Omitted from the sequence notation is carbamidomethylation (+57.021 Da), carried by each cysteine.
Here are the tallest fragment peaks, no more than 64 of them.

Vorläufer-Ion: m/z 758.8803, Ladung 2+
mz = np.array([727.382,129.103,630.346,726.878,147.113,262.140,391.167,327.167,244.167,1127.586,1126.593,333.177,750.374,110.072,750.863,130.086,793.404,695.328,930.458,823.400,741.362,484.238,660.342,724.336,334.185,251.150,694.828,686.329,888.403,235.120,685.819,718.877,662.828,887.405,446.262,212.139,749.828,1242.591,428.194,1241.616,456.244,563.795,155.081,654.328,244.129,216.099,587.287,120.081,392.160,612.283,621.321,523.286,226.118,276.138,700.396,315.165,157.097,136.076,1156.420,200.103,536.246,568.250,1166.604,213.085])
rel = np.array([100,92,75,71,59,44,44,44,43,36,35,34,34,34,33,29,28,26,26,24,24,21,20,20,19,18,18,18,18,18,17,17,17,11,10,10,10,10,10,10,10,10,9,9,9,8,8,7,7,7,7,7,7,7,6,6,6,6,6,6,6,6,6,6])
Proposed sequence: KM[+15.9949]DPVHYPSLADK, very strong, 99%
Molecular formula: C67H105N17O21S; Calculated monoisotopic mass: 1515.7392 Da; Cleavages seen: 10 of 12; Protein: Aldehyde oxidase (AOX1, Q06278); Residues: 536-548; Taxon: Homo sapiens; Precursor neutral mass: 1515.746 Da
Peak assignments: 110.072 is immonium H | 129.103 is y1-18 | 130.086 is y1-17 | 136.076 is immonium Y | 147.113 is y1 | 212.139 is b2-64 | 213.085 is internal-DP | 244.129 is y2-18 | 262.140 is y2 | 276.138 is b2 | 315.165 is y3-18 | 327.167 is b3-64 | 333.177 is y3 | 334.185 is internal-PVH | 391.167 is b3 | 446.262 is y4 | 484.238 is internal-PSLAD | 523.286 is b5-64 | 536.246 is b9^2 | 563.795 is y10^2 | 587.287 is b5 | 621.321 is y11^2 | 630.346 is y6 | 660.342 is b6-64 | 662.828 is y12-64^2 | 685.819 is b12^2 | 686.329 is y12-17^2 | 694.828 is y12^2 | 695.328 is y12^2 iso1 | 724.336 is b6 | 726.878 is prec-64^2 | 727.382 is prec-64^2 iso1 | 750.374 is prec-17^2 | 793.404 is y7 | 887.405 is b7 | 930.458 is y8 | 1126.593 is y10 | 1241.616 is y11

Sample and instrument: Origin (species): Homo sapiens. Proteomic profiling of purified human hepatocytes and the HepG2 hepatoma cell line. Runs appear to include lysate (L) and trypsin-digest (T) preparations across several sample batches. Experimental condition: method: Q Exactive, LC-MS/MS. Peptides were generated by digestion with trypsin. Precursor fragmentation: HCD.